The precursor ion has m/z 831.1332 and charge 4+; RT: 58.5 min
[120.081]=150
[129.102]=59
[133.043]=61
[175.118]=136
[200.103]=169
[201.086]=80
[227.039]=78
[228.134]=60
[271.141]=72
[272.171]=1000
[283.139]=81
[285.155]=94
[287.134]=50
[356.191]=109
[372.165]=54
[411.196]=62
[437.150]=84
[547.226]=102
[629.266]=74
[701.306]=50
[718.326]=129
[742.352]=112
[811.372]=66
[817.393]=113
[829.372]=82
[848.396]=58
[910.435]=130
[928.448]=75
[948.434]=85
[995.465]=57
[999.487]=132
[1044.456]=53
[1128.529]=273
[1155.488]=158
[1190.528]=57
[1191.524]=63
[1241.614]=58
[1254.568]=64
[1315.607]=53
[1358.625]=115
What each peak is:
ion	m/z
imm(F)	120.081
imm(C(cam))	133.043
y1	175.118
internal AE	201.086
y2	272.171
internal PAN	283.139
internal TNA	287.134
b3	372.165
internal PANQ	411.196
internal C[Carbamidomethyl]FE	437.150
y4	547.226
b5	629.266
y5-NH3	701.306
y5	718.326
b6	742.352
b7-H2O	811.372
y6	817.393
b7	829.372
b8-H2O	910.435
b8	928.448
y7	948.434
b9	999.487
b10	1128.529
y9	1190.528
y9 13C	1191.524
b11	1241.614
y11	1358.625
Possible identities: {"AYHEQLSVAEITNAC[Carbamidomethyl]FEPANQMVK[Carbamyl]C[Carbamidomethyl]DPR": "90%"}
PTMs: carbamidomethylation on C15, carbamylation on K24 and carbamidomethylation on C25; Molecular formula: C140H217N41O47S3; Calculated mass: 3320.5013 Da; Bond coverage: 16 of 27; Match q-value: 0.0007

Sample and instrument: In terms of species, the sample is from Homo sapiens. Sample details: strain: HepG2-NTCP-K7; material: cell extract; time: 5 min; extract: streptavidin bead pull-down, urea elution. The enzyme used for digestion was trypsin. MS2 spectra: HCD, acquired on Orbitrap Exploris 480.